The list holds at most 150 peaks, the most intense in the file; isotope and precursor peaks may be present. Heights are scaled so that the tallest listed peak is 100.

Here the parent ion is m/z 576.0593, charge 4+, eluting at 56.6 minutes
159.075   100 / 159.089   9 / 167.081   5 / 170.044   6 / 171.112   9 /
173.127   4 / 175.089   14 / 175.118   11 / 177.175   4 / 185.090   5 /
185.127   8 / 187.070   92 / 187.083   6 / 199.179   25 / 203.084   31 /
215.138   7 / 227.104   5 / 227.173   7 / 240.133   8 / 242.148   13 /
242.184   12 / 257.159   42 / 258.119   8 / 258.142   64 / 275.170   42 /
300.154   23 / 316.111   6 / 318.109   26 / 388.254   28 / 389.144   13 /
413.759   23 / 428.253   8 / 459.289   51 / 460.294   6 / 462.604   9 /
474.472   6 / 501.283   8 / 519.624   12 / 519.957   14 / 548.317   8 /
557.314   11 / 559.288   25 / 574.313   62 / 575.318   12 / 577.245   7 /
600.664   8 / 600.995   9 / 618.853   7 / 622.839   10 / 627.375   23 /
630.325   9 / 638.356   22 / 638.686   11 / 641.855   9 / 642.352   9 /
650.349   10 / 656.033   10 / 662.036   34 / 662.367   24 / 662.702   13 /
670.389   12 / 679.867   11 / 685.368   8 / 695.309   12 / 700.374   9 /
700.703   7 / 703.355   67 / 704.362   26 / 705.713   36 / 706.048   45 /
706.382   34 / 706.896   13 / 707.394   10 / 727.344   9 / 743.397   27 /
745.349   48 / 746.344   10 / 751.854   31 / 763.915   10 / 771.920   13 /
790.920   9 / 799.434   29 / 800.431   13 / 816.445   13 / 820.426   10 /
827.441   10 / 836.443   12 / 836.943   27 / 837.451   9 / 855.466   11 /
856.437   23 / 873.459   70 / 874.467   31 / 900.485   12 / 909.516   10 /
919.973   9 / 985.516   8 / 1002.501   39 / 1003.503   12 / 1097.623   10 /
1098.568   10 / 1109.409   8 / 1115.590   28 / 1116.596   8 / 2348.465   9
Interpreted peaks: y2 +QK (275.170), y3 +L (388.254), y4 +A (459.289), y5 +D (574.313), y6 +E (703.355), y7 +L (816.445), y8 +G (873.459), y9 +E (1002.501), y10 +L (1115.590), y14+++ (519.624), y15++ +D (836.443), y16++ +K (900.485), y16+++ (600.664), y17+++ +L (638.356), y18+++ +A (662.036), y19+++ +M (705.713), b2 +GE (187.070), b3 +M (318.109), b4 +A (389.144), b6 +LK (630.325), b7 +D (745.349), b12++ (650.349), b14++ +EG (743.397), y2-H2O (257.159), y2-NH3 (258.142), y8-NH3 (856.437), y10-NH3 (1098.568), y15-H2O++ (827.441), b7-H2O (727.344), b15-H2O++ (790.920), a2 (159.075), int GL (171.112), int MA-CO (175.089), int AL (185.127), int MA (203.084), int LQ (242.148), int LK (242.184), int LEG (300.154), int EDA (316.111), y4 M+1 (460.294), y14+++ M+1 (519.957), y5 M+1 (575.318), y16+++ M+1 (600.995), y17+++ M+1 (638.686), y18+++ M+1 (662.367), y18+++ M+2 (662.702), y6 M+1 (704.362), y19+++ M+1 (706.048), y19+++ M+2 (706.382), y8 M+1 (874.467), y9 M+1 (1003.503), y10 M+1 (1116.596)
Possible identities:
* GEMALKDAKNKLEGLEDALQK: 99%
Modifications: none
Molecular formula: C98H169N27O34S
Bonds covered: 15 of 20
Observed mass: 2300.208 Da
Residues whose order the peaks leave open: G1-E2, A8-K11, Q20-K21

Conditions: Source species: Homo sapiens. Sample conditions: material: urine; method: MStern blot, Q Exactive, 75 min gradient, DDA. Protease: trypsin. Fragmentation type: HCD.